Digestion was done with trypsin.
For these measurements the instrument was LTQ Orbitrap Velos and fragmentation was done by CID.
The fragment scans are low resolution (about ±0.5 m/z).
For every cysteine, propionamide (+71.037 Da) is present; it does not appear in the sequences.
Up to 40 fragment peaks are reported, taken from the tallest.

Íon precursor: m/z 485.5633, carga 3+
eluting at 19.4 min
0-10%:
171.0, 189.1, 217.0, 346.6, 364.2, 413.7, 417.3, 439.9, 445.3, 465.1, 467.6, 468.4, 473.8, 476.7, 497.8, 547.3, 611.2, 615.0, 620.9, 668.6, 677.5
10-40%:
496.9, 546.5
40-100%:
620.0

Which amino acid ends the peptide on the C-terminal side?
Lysine, written K.

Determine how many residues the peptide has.
Residue count: 13.

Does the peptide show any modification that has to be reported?
No modification to report.

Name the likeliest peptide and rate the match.
TDFVNADSTDKNK (prob. 99%)

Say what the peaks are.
{"y11^2": 620.0, "y10^2": 546.5, "y9^2": 496.9, "y12^2": 677.5, "b2": 217.0, "y6^2": 346.6, "b3": 364.2}